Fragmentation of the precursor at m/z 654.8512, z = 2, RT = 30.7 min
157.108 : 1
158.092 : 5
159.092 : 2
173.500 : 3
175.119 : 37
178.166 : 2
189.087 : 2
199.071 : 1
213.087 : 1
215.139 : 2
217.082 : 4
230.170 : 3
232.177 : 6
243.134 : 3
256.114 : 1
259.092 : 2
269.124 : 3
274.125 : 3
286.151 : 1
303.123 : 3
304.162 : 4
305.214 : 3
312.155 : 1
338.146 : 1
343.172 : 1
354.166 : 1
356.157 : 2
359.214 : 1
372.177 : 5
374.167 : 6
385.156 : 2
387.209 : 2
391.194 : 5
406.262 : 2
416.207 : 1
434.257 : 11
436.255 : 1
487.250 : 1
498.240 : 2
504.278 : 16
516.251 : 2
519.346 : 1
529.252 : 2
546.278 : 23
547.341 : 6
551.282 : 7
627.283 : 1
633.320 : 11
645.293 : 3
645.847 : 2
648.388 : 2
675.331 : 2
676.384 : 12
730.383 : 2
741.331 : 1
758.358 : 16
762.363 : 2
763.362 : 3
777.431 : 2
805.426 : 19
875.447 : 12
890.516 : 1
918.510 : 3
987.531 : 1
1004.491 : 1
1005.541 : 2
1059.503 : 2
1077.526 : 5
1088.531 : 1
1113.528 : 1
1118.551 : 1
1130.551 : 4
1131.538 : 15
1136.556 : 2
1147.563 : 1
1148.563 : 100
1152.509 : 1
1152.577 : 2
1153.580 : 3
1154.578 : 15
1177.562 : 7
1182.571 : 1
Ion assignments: 175.119: y1 | 304.162: y2 | 391.194: y3 | 504.278: y4 | 633.320: y5 | 762.363: y6 | 875.447: y7 | 434.257: b1 | 547.341: b2 | 676.384: b3 | 805.426: b4 | 918.510: b5 | 1005.541: b6 | 157.108: y1-H2O | 158.092: y1-NH3 | 286.151: y2-H2O | 374.167: y3-NH3 | 487.250: y4-NH3 | 987.531: b6-H2O | 406.262: a1 | 519.346: a2 | 648.388: a3 | 777.431: a4 | 890.516: a5 | 645.847: prec-H2O^2+ | 354.166: internal LEE-H2O | 372.177: internal LEE | 305.214: tag ion
Shortlist:
- [+304.2071]-ELEEISER (0.65)
- [+304.2071]-ELEELSER (0.30)

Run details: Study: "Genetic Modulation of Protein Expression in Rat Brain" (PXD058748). Material from Rattus norvegicus was analysed. Sample details: material: whole brain. The proteins were cleaved with trypsin. Run on Orbitrap Fusion, fragmented with HCD.